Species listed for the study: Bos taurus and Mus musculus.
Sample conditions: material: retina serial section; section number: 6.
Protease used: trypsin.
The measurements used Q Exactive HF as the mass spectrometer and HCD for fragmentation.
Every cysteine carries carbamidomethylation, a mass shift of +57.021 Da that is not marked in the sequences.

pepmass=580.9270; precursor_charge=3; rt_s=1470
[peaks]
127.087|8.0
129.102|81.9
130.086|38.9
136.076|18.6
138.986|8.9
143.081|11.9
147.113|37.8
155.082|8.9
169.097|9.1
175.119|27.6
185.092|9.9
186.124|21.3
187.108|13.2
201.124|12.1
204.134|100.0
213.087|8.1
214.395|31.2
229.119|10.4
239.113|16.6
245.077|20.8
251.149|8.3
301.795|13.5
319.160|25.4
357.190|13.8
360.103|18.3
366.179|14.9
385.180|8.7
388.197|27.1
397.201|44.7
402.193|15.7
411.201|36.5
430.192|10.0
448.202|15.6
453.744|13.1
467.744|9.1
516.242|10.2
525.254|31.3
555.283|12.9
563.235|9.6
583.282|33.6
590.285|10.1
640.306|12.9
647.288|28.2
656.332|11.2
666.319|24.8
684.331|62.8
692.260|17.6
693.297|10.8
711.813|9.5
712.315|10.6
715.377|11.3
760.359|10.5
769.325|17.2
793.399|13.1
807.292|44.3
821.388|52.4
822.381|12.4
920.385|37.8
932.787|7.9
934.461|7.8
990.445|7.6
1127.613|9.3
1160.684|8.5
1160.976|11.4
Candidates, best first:
#1 EARPETHLDEDEDGK (99%)
PTMs: none
Formula: C70H109N21O31
Calculated mass: 1739.7598 Da
Intensity explained: 70%
Cleavages seen: 11 of 14
Species: Mus musculus
Observed mass: 1739.759 Da
Residues whose order the peaks leave open: E1-R3, P4-E5
Peaks accounted for: y1-H2O (129.102) | y1-NH3 (130.086) | y1 (147.113) | y2-H2O (186.124) | y2-NH3 (187.108) | internal LD-CO (201.124) | y2 (204.134) | internal LD (229.119) | internal TH (239.113) | internal DE (245.077) | internal HL (251.149) | y3 (319.160) | b3 (357.190) | internal DED (360.103) | internal HLD (366.179) | b7-H2O++ (402.193) | b7++ (411.201) | y4-H2O (430.192) | y4 (448.202) | b8++ (467.744) | b9-H2O++ (516.242) | b9++ (525.254) | y5 (563.235) | b5 (583.282) | b11++ (647.288) | a6 (656.332) | b6-H2O (666.319) | b6 (684.331) | b12++ (711.813) | b12++ isotope (712.315) | b13++ (769.325) | a7 (793.399) | y7 (807.292) | b7 (821.388) | y8 (920.385) | b8 (934.461)